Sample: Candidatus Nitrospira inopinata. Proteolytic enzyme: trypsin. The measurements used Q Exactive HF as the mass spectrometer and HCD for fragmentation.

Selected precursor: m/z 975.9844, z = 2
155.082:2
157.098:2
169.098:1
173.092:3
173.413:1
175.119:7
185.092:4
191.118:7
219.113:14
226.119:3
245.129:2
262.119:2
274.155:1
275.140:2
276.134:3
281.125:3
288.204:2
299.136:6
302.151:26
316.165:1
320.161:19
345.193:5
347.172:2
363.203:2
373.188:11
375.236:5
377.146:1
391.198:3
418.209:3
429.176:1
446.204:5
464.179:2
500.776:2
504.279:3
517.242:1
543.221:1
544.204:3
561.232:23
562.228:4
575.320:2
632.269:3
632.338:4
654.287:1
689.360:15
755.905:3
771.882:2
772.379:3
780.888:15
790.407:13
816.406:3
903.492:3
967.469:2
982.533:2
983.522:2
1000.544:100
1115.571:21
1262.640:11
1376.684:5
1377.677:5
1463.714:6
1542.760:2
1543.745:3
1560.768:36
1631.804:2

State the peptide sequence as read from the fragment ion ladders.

The precursor sits at m/z 975.9844 with charge 2+, so the neutral mass is 1949.954 Da.

y ladder (C-terminus first), start = water + proton (19.018):
y1 175.119: +156.101 = R
y2 288.204: +113.085 = L/I
y3 375.236: +87.032 = S
y4 504.279: +129.043 = E
y5 575.320: +71.041 = A
y6 632.338: +57.018 = G
y7 689.360: +57.022 = G
y8 790.407: +101.047 = T
y9 903.492: +113.085 = L/I
y10 1000.544: +97.052 = P
y11 1115.571: +115.027 = D
y12 1262.640: +147.069 = F
y13 1376.684: +114.044 = N
y14 1463.714: +87.030 = S
y15 1560.768: +97.054 = P
y16 1631.804: +71.036 = A
Delta (MH+ - last y): 319.16 = tentatively R + Y, order unknown

The b ladder begins at 1.007 (a proton) and is read from the N-terminus:
b2 219.113: +218.106 = tentatively A + F, order unknown
b3 320.161: +101.048 = T
b4 391.198: +71.037 = A

Combined: (218.106 Da)TAPSNFDPLTGGAESLR. These steps give only the mass of each gap. L is written for L/I.

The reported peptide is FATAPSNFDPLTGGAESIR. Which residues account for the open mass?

- FA: calculated 218.106, observed 218.106
The peptide's calculated mass is 1949.948 Da.

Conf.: 99%
Assigned peaks:
175.12 → y1 +R
288.20 → y2 +I
375.24 → y3 +S
504.28 → y4 +E
575.32 → y5 +A
632.34 → y6 +G
689.36 → y7 +G
790.41 → y8 +T
903.49 → y9 +L
1000.54 → y10 +P
500.78 → y10^2
1115.57 → y11 +D
1262.64 → y12 +F
1376.68 → y13 +N
1463.71 → y14 +S
1560.77 → y15 +P
780.89 → y15^2
1631.80 → y16 +A
816.41 → y16^2
219.11 → b2 +FA
320.16 → b3 +T
391.20 → b4 +A
982.53 → y10-18
983.52 → y10-17
1542.76 → y15-18
1543.75 → y15-17
771.88 → y15-18^2
772.38 → y15-17^2
302.15 → b3-18
373.19 → b4-18
191.12 → a2
363.20 → a4
967.47 → parent-17^2
155.08 → int. AT-18
157.10 → int. PS-28
169.10 → int. AP
173.09 → int. AT
185.09 → int. PS
262.12 → int. NF
281.13 → int. PSN-18
299.14 → int. PSN
377.15 → int. NFD
446.20 → int. PSNF
464.18 → int. SNFD
561.23 → int. PSNFD
1377.68 → y13 13C